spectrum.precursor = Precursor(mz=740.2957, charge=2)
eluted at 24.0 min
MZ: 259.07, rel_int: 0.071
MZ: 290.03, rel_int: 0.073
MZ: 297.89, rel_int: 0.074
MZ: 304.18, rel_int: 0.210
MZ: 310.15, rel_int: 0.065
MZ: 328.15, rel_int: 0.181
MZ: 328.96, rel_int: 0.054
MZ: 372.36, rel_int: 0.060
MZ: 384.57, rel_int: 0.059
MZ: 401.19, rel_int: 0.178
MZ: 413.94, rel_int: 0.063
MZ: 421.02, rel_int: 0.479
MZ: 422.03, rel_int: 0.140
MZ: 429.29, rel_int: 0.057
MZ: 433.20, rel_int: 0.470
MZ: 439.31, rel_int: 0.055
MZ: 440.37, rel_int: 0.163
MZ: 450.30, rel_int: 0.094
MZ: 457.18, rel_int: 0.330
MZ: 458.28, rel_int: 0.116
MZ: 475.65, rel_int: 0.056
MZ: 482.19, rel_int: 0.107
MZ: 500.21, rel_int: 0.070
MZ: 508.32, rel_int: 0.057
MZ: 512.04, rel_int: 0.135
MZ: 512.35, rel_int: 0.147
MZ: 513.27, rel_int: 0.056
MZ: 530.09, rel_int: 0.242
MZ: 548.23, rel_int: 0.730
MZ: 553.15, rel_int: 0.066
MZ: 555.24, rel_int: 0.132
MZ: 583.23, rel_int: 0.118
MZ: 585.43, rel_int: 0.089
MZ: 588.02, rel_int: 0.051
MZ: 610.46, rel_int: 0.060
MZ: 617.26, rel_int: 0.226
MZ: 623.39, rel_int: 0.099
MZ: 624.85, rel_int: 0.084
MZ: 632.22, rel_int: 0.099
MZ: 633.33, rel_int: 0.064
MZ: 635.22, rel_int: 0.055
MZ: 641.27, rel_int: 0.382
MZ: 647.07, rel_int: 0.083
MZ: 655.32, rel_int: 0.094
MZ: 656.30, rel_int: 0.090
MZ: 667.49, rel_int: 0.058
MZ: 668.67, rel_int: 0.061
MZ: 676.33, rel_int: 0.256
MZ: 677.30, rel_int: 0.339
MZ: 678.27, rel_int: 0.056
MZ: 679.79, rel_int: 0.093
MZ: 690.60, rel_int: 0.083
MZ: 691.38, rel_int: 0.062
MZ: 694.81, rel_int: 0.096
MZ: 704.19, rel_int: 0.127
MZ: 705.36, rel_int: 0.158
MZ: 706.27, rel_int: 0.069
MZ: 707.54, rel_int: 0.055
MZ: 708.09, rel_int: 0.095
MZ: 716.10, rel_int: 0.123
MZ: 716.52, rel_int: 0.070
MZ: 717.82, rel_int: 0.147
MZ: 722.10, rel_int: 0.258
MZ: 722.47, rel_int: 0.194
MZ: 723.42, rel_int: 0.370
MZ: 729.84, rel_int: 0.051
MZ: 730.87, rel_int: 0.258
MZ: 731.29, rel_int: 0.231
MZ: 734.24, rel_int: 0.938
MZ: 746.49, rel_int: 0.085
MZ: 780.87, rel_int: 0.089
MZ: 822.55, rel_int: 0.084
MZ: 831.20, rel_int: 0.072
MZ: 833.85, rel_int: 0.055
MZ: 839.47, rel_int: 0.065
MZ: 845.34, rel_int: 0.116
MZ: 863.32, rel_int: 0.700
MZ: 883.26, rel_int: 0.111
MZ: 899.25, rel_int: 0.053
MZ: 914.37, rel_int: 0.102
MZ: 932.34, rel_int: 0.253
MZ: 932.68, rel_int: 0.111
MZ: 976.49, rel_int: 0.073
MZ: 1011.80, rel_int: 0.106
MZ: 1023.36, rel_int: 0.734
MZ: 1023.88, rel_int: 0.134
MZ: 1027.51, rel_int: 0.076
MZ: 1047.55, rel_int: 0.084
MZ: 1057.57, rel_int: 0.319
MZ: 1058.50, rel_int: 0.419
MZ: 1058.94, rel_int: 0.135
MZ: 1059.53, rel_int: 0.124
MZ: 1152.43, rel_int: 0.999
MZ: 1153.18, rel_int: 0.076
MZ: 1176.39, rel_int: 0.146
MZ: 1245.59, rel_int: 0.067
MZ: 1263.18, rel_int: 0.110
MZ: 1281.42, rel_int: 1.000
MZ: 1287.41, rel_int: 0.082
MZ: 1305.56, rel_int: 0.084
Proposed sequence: VVEEC(cam)EGEDEER
Probability: 0.99
Modified residues: carbamidomethylation on C5 | Calculated monoisotopic mass: 1478.5831 Da | Mass error: -4.2 ppm | Backbone bonds with an ion: 10 of 11 | Protein's organism: Prymnesium parvum | Neutral mass: 1478.577 Da | Residues the ladder does not order: none
Peaks accounted for: 304.18 y2; 310.15 b3-H2O; 328.15 b3; 429.29 a4; 433.20 y3; 439.31 b4-H2O; 457.18 b4; 458.28 b4+i; 512.35 y8^2; 548.23 y4; 617.26 b5; 641.27 y10^2; 677.30 y5; 678.27 y5+i; 731.29 precursor-H2O^2; 734.24 y6; 845.34 y7-H2O; 863.32 y7; 914.37 b8-H2O; 932.34 b8; 1023.36 y8; 1152.43 y9; 1176.39 b10; 1281.42 y10; 1287.41 b11-H2O; 1305.56 b11

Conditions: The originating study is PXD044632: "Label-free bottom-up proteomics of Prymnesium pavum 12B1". Organism(s): Prymnesium parvum. Enzyme: trypsin. The peptide ions were fragmented by CID; the mass spectrometer was Orbitrap Fusion. MS2 resolution: low (0.5 m/z tolerance).